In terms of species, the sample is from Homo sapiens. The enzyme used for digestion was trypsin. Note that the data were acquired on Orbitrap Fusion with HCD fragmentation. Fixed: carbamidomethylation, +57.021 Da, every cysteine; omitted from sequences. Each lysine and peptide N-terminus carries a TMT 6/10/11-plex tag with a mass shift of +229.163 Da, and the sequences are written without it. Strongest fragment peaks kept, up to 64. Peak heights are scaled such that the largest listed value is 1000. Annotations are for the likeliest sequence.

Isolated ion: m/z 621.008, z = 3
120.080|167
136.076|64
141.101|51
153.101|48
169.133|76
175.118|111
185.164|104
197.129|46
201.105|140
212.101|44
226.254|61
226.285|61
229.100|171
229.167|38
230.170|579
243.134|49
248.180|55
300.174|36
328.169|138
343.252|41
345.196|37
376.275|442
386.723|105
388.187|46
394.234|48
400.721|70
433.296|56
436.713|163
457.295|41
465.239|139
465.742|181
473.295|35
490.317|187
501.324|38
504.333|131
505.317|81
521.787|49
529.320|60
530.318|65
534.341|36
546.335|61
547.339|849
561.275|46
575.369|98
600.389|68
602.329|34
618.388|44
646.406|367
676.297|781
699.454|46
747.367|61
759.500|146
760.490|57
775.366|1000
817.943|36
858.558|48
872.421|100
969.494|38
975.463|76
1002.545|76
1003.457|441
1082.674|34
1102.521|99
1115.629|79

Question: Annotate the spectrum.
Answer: y1+ 376.28 | y2+ 490.32 | y3+ 547.34 | y4+ 646.41 | y6+ 858.56 | b1+ 345.20 | b3+ 561.28 | b4+ 676.30 | b5+ 775.37 | b6+ 872.42 | b7+ 1003.46 | b8+ 1102.52 | y2-NH3+ 473.30 | a5+ 747.37 | a7+ 975.46 | VP-CO internal 169.13 | VP internal 197.13 | PM-CO internal 201.11 | PM internal 229.10 | VPM internal 328.17 | cleaved tag 230.17

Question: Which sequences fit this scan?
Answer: DSEDVPMVLVGNK
Probability correct: 0.99
Lower-ranked matches: none found